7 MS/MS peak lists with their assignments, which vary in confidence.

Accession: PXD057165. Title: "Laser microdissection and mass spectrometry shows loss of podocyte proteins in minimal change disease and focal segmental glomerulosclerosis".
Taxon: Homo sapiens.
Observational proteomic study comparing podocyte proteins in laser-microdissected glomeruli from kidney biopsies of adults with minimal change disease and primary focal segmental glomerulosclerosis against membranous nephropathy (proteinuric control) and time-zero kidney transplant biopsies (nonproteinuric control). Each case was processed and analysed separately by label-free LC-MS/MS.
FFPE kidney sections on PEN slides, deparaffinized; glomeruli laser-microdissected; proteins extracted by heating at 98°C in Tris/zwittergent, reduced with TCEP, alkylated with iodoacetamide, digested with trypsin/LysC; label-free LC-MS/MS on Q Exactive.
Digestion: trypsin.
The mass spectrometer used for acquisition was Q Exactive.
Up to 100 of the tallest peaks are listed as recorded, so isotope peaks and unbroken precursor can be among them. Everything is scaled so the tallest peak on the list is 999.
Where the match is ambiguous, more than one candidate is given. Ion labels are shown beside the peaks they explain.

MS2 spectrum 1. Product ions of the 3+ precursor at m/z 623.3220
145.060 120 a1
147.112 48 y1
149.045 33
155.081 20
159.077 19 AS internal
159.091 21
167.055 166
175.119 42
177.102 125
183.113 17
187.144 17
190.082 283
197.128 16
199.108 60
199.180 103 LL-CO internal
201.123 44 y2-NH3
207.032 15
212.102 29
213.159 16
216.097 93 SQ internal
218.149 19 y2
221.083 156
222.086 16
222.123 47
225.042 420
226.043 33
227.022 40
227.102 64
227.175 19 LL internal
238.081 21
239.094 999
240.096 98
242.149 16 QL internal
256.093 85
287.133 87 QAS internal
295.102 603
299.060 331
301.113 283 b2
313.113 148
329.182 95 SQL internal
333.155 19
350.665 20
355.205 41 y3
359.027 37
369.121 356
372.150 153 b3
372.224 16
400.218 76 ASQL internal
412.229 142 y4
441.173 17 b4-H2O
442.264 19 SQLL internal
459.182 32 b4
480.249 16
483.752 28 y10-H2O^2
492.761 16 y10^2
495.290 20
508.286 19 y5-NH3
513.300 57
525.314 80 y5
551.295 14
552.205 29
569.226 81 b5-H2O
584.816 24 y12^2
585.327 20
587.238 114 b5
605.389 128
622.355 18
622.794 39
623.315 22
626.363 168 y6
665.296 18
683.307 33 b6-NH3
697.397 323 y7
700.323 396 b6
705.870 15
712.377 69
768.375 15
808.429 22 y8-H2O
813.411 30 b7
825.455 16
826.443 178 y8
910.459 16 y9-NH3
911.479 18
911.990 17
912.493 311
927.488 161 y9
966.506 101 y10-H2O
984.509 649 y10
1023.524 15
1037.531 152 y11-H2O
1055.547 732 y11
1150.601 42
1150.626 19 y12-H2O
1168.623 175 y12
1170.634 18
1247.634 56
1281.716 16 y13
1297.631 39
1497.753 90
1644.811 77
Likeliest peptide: [Carbamidomethyl]-DQASQLLAGTEATLGHAK 0.75 or anything else 0.25

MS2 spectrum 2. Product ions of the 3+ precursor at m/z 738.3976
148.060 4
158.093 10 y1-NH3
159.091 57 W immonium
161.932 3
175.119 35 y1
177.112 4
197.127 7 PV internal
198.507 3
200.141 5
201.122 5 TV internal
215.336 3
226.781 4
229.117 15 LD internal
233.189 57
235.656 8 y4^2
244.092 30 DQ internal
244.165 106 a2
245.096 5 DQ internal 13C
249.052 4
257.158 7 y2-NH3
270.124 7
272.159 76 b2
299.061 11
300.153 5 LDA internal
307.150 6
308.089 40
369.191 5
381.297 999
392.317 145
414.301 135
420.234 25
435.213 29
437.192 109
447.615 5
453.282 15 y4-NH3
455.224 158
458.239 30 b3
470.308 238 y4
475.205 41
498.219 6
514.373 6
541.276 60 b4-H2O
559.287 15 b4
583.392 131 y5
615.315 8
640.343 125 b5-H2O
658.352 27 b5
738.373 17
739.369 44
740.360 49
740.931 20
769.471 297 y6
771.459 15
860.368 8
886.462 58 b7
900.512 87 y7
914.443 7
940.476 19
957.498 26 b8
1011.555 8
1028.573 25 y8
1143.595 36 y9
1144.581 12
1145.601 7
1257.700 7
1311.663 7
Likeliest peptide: [Carbamidomethyl]-TLWTVLDAIDQMWLPVVR 0.70 or anything else 0.30

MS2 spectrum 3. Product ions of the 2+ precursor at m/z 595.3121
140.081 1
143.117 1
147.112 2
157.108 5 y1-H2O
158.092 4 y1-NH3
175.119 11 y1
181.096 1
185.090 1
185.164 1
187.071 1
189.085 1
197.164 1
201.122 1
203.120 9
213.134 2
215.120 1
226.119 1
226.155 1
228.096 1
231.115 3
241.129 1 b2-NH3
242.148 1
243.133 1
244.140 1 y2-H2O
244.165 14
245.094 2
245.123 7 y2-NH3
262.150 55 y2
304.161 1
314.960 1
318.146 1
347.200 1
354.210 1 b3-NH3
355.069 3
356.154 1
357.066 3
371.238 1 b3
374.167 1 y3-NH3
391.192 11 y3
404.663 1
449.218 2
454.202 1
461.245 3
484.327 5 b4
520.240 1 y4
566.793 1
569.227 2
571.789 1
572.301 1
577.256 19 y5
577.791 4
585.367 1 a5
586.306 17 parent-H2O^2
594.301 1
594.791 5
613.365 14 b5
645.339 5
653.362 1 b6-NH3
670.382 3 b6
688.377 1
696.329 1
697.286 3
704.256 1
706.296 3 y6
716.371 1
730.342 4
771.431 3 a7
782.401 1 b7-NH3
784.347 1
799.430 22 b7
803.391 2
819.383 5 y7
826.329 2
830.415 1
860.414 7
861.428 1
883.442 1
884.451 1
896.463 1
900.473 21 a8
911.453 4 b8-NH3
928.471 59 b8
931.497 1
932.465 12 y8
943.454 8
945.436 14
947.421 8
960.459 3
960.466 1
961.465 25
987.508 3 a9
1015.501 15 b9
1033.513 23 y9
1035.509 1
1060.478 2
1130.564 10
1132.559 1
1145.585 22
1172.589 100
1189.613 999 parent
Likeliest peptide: RTLLEGEESR 0.99
Formula: C48H84N16O19

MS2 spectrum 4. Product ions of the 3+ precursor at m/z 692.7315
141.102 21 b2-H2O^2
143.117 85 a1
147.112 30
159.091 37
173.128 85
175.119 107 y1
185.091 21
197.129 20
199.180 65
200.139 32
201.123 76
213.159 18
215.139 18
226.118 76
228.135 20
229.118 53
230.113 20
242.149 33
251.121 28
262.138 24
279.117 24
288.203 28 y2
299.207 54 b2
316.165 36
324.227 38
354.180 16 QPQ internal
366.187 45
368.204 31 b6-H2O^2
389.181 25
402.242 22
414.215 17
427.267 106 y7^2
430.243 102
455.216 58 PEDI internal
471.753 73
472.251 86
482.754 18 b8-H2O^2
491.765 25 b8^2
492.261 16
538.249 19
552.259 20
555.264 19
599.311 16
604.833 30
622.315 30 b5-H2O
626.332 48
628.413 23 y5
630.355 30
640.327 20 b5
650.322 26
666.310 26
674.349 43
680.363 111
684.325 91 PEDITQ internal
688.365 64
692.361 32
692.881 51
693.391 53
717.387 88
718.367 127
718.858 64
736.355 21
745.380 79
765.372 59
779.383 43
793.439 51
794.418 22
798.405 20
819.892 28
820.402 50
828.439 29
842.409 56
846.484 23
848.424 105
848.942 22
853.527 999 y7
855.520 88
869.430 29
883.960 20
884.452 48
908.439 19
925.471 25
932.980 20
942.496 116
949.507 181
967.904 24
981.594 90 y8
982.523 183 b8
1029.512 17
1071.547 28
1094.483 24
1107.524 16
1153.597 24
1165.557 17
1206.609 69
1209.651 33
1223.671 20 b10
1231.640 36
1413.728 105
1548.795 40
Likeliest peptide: [Carbamidomethyl]-LKPEDITQIQPQQLVLR 0.60 or LK[Carbamidomethyl]PEDITQIQPQQLVLR 0.15 or anything else 0.25
Localization is not certain.

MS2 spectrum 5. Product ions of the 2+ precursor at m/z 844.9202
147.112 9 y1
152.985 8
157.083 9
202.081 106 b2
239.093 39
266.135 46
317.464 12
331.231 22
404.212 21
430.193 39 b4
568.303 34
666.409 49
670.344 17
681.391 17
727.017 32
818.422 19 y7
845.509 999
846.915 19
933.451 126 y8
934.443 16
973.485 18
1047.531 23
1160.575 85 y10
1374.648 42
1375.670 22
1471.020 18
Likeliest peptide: SNIDVNIN[Deamidated]SQEEVVK 0.98
Formula: C70H117N19O29

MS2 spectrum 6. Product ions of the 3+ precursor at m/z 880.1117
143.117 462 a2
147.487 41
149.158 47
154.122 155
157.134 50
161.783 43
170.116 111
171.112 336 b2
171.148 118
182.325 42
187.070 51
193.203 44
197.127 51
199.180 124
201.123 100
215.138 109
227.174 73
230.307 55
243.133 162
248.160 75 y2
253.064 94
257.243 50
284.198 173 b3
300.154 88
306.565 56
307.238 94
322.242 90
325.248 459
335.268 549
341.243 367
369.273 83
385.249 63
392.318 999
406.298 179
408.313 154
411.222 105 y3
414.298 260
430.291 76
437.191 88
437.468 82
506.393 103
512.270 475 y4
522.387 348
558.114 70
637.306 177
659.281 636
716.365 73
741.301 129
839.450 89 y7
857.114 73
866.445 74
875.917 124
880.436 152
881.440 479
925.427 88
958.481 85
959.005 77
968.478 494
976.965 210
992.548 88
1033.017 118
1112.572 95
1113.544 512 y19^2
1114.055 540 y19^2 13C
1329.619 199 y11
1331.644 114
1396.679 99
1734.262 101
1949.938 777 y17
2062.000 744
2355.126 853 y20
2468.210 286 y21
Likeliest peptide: GILEYLTVAEVVETMEDLVTYTK + a sodium ion in place of a proton (+21.982 Da) (site open) 0.40 or anything else 0.60

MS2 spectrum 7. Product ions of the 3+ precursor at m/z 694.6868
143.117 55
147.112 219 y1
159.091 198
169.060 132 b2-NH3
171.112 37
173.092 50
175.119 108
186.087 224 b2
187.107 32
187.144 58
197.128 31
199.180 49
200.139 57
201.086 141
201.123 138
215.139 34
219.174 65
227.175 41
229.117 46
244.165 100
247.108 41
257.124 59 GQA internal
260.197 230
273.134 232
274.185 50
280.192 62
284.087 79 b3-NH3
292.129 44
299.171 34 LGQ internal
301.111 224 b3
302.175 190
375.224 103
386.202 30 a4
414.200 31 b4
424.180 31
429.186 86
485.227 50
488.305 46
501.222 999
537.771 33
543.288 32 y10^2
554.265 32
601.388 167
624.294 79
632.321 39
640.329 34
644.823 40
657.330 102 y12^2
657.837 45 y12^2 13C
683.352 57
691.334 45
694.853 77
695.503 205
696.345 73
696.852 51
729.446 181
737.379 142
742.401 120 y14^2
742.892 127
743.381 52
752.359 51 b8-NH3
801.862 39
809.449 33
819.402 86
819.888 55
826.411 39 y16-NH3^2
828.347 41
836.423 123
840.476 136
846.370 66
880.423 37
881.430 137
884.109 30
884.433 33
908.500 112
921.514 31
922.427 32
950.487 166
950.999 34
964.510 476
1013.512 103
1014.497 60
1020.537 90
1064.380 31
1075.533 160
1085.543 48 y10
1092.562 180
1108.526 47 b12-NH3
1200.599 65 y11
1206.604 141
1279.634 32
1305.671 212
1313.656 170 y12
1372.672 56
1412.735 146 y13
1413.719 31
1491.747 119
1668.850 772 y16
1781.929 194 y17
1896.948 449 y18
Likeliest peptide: GQDLGQAVLDAGH[Carbamidomethyl]SVSTLEK 0.35 or anything else 0.65